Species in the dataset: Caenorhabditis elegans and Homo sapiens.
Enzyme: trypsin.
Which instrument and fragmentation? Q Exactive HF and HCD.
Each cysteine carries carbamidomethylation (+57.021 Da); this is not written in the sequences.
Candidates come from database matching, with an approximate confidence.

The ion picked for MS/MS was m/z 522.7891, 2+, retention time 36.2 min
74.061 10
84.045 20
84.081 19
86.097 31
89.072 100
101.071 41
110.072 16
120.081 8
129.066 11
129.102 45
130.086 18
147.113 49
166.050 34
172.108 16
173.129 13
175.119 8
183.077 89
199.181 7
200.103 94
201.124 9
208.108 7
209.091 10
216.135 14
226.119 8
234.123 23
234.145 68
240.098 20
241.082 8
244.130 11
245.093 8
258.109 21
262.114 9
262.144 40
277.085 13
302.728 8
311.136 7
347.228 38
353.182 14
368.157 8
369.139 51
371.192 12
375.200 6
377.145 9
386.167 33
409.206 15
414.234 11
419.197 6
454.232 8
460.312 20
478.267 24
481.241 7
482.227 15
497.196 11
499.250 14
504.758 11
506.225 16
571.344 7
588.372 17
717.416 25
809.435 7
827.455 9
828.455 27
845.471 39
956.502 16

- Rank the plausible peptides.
  AQQEQLLSK
Posterior probability: 99%

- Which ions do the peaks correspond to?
  147.11 = y1, 234.15 = y2, 347.23 = y3, 460.31 = y4, 588.37 = y5, 717.42 = y6, 845.47 = y7, 200.10 = b2, 129.10 = y1-H2O, 130.09 = y1-NH3, 216.14 = y2-H2O, 571.34 = y5-NH3, 827.46 = y7-H2O, 828.46 = y7-NH3, 414.23 = y7-H2O++, 956.50 = y8-NH3, 478.27 = y8-H2O++, 183.08 = b2-NH3, 311.14 = b3-NH3, 172.11 = a2, 173.13 = internal LS-CO, 201.12 = internal LS, 240.10 = internal QE-H2O, 258.11 = internal QE, 353.18 = internal EQL-H2O, 368.16 = internal QQE-H2O, 371.19 = internal EQL, 386.17 = internal QQE, 499.25 = internal QEQL, 84.05 = imm. E-H2O, 84.08 = imm. K-NH3, 86.10 = imm. L/I, 101.07 = imm. Q

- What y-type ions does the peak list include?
  y1, y2, y3, y4, y5, y6 and y7.

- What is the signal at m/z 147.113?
  That peak, m/z 147.113, is y1: the last residue (K), charge 1+.

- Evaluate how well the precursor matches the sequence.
  theoretical_mz=522.7878; error=+2.4 ppm.